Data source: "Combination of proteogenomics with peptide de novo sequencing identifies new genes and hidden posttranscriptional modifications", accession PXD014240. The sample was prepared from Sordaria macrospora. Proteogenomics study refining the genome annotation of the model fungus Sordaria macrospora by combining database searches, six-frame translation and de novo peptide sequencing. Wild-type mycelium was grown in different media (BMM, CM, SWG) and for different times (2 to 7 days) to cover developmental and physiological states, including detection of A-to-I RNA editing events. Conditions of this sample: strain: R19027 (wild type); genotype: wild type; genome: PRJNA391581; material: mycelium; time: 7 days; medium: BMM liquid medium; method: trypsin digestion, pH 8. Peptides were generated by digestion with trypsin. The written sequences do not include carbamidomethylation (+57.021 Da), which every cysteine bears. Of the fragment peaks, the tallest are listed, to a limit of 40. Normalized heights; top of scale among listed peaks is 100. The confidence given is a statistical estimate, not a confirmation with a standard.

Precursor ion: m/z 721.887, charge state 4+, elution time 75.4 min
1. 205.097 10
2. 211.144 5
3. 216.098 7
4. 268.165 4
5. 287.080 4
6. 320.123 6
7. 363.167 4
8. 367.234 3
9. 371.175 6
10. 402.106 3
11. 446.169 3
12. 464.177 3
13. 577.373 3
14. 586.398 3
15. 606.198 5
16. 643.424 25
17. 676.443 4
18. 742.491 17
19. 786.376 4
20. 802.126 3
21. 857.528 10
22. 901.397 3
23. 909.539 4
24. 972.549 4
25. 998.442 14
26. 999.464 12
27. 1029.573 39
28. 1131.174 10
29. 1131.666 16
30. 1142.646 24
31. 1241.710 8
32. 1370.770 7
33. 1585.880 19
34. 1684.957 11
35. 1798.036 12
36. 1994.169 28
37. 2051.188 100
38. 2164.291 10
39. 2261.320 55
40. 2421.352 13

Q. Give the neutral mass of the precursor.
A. 2883.519 Da, i.e. (m/z − 1.00728) × 4.

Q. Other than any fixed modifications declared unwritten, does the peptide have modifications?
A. No reportable modification.

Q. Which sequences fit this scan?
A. GFDGSCPIGPVLVSKEVIGDDVGGLKLR
Confidence in the match: 0.99
Other contenders: n/a

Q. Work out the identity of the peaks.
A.
y5 586.398
y6 643.424
y7 742.491
y8 857.528
y9 972.549
y10 1029.573
y11 1142.646
y12 1241.710
y13 1370.770
y15 1585.880
y16 1684.957
y17 1798.036
y19 1994.169
y20 2051.188
y21 2164.291
y22 2261.320
y22²⁺ 1131.174
y23 2421.352
b2 205.097
b3 320.123
b5 464.177
b5-H2O 446.169
b6-H2O 606.198
int. PI 211.144
int. PIG 268.165
int. IGPV 367.234
int. CPI 371.175
int. PIGPVL 577.373

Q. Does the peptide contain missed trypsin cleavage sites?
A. The peptide has 2, after K15 and K26.

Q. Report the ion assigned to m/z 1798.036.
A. m/z 1798.036 is due to y17, that is, the last 17 residues (LVSKEVIGDDVGGLKLR), charge 1+.

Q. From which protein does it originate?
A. Fumarylacetoacetase-like C-terminal domain-containing protein (SMACR_01852, A0A8S9A0D3), residues 182 to 209.

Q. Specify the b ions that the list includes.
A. b2, b3 and b5.